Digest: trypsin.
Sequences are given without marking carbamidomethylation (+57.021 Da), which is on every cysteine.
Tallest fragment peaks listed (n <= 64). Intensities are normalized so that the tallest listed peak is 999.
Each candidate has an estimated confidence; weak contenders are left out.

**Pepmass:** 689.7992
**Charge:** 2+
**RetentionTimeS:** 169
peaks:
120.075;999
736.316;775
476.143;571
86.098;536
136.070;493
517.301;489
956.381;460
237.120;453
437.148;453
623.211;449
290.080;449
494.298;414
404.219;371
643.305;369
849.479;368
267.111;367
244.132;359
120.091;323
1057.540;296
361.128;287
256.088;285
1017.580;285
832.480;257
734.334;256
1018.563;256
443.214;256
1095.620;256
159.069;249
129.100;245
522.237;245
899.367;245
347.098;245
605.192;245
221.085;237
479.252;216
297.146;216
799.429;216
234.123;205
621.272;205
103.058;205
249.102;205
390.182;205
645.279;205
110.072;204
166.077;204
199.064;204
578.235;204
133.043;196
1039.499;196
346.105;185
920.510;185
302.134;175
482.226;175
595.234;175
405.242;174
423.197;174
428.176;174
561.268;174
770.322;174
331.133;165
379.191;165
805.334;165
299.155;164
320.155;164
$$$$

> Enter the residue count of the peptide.
Peptide length = 12 residues.

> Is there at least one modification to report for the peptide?
None.

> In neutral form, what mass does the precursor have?
The neutral mass is 1377.584 Da, from (m/z − 1.00728) × 2.

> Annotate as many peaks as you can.
237.120 [y2+ +AF] | 643.305 [y6+] | 347.098 [b3+ +DAC] | 476.143 [b4+ +E] | 623.211 [b5+ +F] | 899.367 [b7+ +IY] | 956.381 [b8+ +G] | 605.192 [b5-H2O+] | 86.098 [imm L/I] | 133.043 [imm C(cam)]

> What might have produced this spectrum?
  DACEFIYGVSAF, near certain

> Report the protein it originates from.
DUF262 domain-containing protein (RGC63_02420, A0AAW9KRJ6, Helicobacter pylori), residues 303 to 314 (not unique: other genes encoding it, 1).

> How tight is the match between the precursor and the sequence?
Against the calculated m/z of 689.8028, the error is -5.3 ppm.